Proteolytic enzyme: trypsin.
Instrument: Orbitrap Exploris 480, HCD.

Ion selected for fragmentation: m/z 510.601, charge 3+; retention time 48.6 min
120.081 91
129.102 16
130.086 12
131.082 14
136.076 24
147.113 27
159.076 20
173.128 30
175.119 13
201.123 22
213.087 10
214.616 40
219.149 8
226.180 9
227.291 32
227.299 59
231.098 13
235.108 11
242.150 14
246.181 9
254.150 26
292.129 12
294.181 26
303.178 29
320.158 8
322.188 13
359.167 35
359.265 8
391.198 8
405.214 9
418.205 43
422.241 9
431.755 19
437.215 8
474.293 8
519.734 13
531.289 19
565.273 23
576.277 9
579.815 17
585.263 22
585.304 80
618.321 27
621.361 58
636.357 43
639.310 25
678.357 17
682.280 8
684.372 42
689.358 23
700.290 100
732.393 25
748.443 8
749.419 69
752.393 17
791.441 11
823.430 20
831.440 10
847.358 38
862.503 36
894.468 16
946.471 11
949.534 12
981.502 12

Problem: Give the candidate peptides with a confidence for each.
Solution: EELERLAASLDGAR, probability 99%

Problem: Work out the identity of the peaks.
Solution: y1 175.119, y3 303.178, y4 418.205, y5 531.289, y6 618.321, y7 689.358, y11++ 579.815, y12++ 636.357, b5-H2O 639.310, b5-H2O++ 320.158, b6-H2O 752.393, b7-H2O 823.430, b8-H2O 894.468, b9-H2O 981.502, a2 231.098